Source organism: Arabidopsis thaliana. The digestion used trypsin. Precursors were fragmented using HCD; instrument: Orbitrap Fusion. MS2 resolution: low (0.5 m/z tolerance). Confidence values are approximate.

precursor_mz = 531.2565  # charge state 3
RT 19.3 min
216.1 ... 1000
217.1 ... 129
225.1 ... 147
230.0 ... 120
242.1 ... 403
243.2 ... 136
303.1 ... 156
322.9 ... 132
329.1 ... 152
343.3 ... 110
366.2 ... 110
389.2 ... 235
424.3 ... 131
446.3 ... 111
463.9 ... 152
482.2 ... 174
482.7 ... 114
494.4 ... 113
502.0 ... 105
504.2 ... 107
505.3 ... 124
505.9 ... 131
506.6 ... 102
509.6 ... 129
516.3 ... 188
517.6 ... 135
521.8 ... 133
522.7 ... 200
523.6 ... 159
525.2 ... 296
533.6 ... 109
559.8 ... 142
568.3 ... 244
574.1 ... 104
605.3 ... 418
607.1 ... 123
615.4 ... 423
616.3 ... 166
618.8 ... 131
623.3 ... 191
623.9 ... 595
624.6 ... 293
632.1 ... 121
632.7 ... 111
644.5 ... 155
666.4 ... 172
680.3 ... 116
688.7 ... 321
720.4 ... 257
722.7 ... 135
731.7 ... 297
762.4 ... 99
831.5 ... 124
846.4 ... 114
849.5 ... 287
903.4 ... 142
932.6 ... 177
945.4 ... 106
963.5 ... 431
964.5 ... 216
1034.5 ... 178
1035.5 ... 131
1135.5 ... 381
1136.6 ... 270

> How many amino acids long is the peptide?
A total of 14 residues.

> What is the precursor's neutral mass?
The value is 1590.748 Da, the product of (m/z − 1.00728) and 3.

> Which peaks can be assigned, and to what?
389.2 y3
504.2 y4
605.3 y5
720.4 y6
849.5 y7
963.5 y8
482.2 y8 2+
1034.5 y9
1135.5 y10
568.3 y10 2+
688.7 y12 2+
216.1 b2
329.1 b3
494.4 b9 2+
964.5 y8 isotope
1035.5 y9 isotope
1136.6 y10 isotope

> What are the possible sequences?
1) SQLQTANEDTDNKK | 0.99

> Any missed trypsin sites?
The peptide has 1, after K13.

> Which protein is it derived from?
Protein CASP (CASP, Q9LS42), residues 284 to 297; the same sequence is also encoded elsewhere (other genes: 2).

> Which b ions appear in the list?
b2, b3 and b9.